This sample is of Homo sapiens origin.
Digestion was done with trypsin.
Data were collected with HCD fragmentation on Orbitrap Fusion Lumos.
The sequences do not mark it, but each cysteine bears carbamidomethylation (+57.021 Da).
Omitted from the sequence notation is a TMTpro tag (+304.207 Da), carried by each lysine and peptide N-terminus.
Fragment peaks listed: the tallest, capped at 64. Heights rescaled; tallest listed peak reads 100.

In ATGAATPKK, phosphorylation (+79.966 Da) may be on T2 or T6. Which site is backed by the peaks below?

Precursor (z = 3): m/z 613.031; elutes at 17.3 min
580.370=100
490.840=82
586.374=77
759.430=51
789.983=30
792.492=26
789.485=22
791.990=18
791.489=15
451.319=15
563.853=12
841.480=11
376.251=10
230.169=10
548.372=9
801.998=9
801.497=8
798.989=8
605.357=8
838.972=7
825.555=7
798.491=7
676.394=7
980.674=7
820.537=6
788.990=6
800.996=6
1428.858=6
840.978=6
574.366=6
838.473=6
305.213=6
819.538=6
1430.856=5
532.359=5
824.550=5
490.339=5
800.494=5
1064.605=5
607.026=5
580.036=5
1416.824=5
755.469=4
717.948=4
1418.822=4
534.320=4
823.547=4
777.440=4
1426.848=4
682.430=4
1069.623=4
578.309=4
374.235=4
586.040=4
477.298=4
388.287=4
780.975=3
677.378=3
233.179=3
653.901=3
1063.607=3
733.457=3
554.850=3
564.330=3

Position of the modification: T6. Written out: ATGAAT(+79.97)PKK. The ions b3 at 534.320, b4 at 605.357 and b5 at 676.394 fit T6 and not T2.

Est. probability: 99%
Peaks accounted for: 451.319 [y1] | 980.674 [y3] | 490.840 [y3^2] | 376.251 [b1] | 477.298 [b2] | 534.320 [b3] | 605.357 [b4] | 676.394 [b5] | 532.359 [y4-98^2] | 682.430 [y8-98^2] | 759.430 [b6-98] | 580.370 [precursor-98^3] | 607.026 [precursor-18^3] | 305.213 [whole tag]